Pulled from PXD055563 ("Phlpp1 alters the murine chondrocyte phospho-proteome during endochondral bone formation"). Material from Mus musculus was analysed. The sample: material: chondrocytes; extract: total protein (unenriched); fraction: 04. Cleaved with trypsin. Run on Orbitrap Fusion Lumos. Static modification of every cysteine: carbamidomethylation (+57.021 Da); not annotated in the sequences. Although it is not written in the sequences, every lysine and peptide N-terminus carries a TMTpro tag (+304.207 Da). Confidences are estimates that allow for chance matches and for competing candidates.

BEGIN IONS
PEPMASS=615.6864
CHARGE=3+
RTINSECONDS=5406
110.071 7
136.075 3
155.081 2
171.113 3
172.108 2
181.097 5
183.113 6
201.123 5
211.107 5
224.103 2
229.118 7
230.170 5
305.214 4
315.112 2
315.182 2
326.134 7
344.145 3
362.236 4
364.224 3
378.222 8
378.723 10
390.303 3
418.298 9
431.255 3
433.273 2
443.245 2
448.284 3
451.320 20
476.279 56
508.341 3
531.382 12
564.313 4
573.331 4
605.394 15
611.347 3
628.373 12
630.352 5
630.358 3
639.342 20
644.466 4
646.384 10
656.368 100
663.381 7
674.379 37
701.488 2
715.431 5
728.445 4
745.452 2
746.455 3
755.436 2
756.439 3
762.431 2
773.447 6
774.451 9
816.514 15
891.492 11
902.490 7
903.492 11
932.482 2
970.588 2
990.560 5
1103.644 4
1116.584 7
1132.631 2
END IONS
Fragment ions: 451.320 y1 +K, 715.431 y3 +TY, 932.482 y5 +GC, 418.298 b1 +I, 531.382 b2 +L, 644.466 b3 +I, 701.488 b4 +G, 816.514 b5 +D, 970.588 b7 +PG, 390.303 a1, 136.075 imm. Y, 305.214 intact tag
Matches:
1) ILIGDPGCTYK (very likely)
Elemental formula: C71[13C]14H139N15[15N]4O23S | Calculated mass: 1844.0363 Da | Explained intensity: 15% | Bond coverage: 9 of 10 | Source protein: Alpha-ketoglutarate-dependent dioxygenase FTO (Fto, Q8BGW1) | Protein positions: 97-107
Apparently also in the isolation window: QMVIDVLHPGK, 3+, precursor 615.70. Ions: 508.341 y2, 564.313 b2, 605.394 y3, 663.381 b3, 891.492 b5, 990.560 b6, 1103.644 b7